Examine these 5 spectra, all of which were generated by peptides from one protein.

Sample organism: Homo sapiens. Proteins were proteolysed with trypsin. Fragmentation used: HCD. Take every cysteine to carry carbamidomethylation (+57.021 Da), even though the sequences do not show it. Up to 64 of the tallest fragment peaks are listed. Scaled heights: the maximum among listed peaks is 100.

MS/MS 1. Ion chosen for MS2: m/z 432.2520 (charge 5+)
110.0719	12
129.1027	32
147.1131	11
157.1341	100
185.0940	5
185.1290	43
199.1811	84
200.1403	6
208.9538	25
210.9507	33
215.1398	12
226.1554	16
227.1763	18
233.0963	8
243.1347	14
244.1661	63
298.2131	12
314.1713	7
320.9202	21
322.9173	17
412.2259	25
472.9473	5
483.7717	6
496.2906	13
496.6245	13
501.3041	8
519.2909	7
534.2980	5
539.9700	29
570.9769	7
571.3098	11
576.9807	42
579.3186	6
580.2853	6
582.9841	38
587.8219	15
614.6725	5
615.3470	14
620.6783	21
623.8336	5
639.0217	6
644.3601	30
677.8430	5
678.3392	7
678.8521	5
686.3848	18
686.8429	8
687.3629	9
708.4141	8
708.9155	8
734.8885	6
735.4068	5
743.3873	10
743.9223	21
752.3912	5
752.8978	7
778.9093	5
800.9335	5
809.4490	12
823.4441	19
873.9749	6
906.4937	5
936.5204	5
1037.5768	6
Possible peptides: {"LIALEMAKIHTIHANGSLPK": "99%"}
Labelled peaks: y1 (147.1131); y2 (244.1661); y5 (501.3041); y6 (615.3470); y7 (686.3848); y8 (823.4441); y8²⁺ (412.2259); y9 (936.5204); y10 (1037.5768); y10²⁺ (519.2909); y11²⁺ (587.8219); y12²⁺ (644.3601); y13²⁺ (708.4141); y14³⁺ (496.2906); y15²⁺ (809.4490); y15³⁺ (539.9700); y16²⁺ (873.9749); y16³⁺ (582.9841); y17³⁺ (620.6783); b2 (227.1763); b3 (298.2131); y1-H2O (129.1027); y2-H2O (226.1554); y15-NH3²⁺ (800.9335); a2 (199.1811); IA-CO internal (157.1341); IA internal (185.1290); AK internal (200.1403); TI internal (215.1398); LE internal (243.1347); ALE internal (314.1713); imm H (110.0719); y14³⁺ M+1 (496.6245); y13²⁺ M+1 (708.9155)

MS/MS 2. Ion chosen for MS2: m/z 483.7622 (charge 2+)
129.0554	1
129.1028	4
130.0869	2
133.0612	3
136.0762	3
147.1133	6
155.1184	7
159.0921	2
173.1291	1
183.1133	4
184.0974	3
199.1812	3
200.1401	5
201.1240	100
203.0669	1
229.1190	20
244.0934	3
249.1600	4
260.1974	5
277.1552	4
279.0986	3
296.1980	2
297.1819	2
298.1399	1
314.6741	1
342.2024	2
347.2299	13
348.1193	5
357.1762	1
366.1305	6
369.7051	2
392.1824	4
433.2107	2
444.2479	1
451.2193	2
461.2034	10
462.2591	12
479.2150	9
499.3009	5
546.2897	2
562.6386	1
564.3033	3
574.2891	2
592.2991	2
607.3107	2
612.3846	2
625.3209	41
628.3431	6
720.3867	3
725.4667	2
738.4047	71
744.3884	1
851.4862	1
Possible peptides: {"N[Deamidated]IIYDSIK": "99%"}
Labelled peaks: y1 (147.1133); y2 (260.1974); y3 (347.2299); y4 (462.2591); y5 (625.3209); y6 (738.4047); y6²⁺ (369.7051); y7 (851.4862); b2 (229.1190); b3 (342.2024); y1-H2O (129.1028); y1-NH3 (130.0869); y4-H2O (444.2479); y5-H2O (607.3107); a2 (201.1240); DS internal (203.0669); IY-CO internal (249.1600); IY internal (277.1552); YD internal (279.0986); YDS-H2O internal (348.1193); YDS internal (366.1305); IYD internal (392.1824); IYDS internal (479.2150); imm Y (136.0762)

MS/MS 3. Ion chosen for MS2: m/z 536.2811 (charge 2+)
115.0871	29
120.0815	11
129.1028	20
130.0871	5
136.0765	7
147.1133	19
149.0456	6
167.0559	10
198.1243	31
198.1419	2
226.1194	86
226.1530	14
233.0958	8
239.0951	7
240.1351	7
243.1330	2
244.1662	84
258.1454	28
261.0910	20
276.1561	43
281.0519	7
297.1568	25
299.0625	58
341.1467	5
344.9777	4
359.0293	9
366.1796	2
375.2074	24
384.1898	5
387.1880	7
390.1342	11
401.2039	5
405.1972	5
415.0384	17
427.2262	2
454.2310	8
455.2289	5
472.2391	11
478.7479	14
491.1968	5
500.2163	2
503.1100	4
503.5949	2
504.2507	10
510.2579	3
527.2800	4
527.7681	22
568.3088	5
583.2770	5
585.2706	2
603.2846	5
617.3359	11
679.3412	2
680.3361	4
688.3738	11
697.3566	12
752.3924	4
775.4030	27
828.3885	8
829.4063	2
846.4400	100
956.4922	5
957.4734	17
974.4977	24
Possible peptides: {"PQASALEMPK": "99%"}
Labelled peaks: y1 (147.1133); y2 (244.1662); y3 (375.2074); y4 (504.2507); y5 (617.3359); y6 (688.3738); y7 (775.4030); y8 (846.4400); y9 (974.4977); b2 (226.1194); b3 (297.1568); b4 (384.1898); b5 (455.2289); b6 (568.3088); b7 (697.3566); b8 (828.3885); y1-H2O (129.1028); y1-NH3 (130.0871); y8-NH3 (829.4063); y9-H2O (956.4922); y9-NH3 (957.4734); y9-H2O²⁺ (478.7479); b4-H2O (366.1796); b7-H2O (679.3412); b7-NH3 (680.3361); a2 (198.1243); prec-H2O²⁺ (527.2800); prec-NH3²⁺ (527.7681); EM-CO internal (233.0958); LE internal (243.1330); EM internal (261.0910); SALE internal (401.2039)

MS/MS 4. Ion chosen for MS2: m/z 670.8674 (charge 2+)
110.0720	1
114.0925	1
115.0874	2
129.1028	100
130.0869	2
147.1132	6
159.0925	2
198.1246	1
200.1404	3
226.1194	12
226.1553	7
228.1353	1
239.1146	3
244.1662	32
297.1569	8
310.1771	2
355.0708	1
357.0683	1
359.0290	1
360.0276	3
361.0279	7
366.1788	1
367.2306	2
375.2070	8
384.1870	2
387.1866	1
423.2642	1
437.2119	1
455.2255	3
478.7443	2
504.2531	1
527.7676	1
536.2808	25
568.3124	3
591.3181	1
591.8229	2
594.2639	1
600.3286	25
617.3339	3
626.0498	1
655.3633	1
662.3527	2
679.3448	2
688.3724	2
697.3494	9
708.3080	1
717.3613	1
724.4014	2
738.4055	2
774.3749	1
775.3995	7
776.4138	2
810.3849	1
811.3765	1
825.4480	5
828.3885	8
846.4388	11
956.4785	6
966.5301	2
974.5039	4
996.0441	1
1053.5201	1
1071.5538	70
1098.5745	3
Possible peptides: {"[Acetyl]-VKPQASALEMPK": "99%"}
Labelled peaks: y1 (147.1132); y2 (244.1662); y3 (375.2070); y4 (504.2531); y5 (617.3339); y6 (688.3724); y7 (775.3995); y8 (846.4388); y9 (974.5039); y10 (1071.5538); y10²⁺ (536.2808); y11²⁺ (600.3286); b7 (724.4014); b9 (966.5301); y1-H2O (129.1028); y1-NH3 (130.0869); y2-H2O (226.1553); y9-H2O²⁺ (478.7443); y10-NH3²⁺ (527.7676); y11-H2O²⁺ (591.3181); a1 (114.0925); prec-NH3²⁺ (662.3527); PQ-CO internal (198.1246); PQ internal (226.1194); PQA internal (297.1569); PQAS internal (384.1870); PQASA internal (455.2255); PQASAL internal (568.3124)

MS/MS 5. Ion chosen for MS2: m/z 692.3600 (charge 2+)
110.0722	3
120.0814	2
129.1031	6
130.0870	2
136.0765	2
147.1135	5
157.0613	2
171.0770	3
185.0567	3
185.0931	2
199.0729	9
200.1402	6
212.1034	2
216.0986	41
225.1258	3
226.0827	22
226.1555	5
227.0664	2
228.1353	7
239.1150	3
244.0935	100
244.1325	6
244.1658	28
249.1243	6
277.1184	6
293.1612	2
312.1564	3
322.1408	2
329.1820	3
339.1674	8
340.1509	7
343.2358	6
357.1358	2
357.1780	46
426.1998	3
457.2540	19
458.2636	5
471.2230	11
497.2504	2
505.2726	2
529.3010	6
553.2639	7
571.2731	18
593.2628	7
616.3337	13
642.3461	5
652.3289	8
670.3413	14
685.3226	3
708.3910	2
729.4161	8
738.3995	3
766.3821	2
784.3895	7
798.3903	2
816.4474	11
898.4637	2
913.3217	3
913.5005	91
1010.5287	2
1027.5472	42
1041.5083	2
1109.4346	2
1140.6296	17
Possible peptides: {"NEINPSLSADVPK": "99%"}
Labelled peaks: y1 (147.1135); y2 (244.1658); y3 (343.2358); y4 (458.2636); y5 (529.3010); y6 (616.3337); y7 (729.4161); y8 (816.4474); y9 (913.5005); y9²⁺ (457.2540); y10 (1027.5472); y11 (1140.6296); b2 (244.0935); b3 (357.1780); b4 (471.2230); y1-H2O (129.1031); y1-NH3 (130.0870); y2-H2O (226.1555); y10-NH3 (1010.5287); y10-H2O²⁺ (505.2726); b2-H2O (226.0827); b2-NH3 (227.0664); b3-H2O (339.1674); b3-NH3 (340.1509); a2 (216.0986); a3 (329.1820); PS internal (185.0931); IN-CO internal (200.1402); NP internal (212.1034); IN internal (228.1353); DVP internal (312.1564); PSLSAD internal (571.2731)

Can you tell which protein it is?
Ethanolamine kinase 2 (ETNK2, Q9NVF9).

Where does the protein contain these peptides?
LIALEMAKIHTIHANGSLPK (174-193), NEINPSLSADVPK (209-221), NIIYDSIK (254-261), VKPQASALEMPK (375-386), PQASALEMPK (377-386).

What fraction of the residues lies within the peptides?
14% (53 of 386 residues).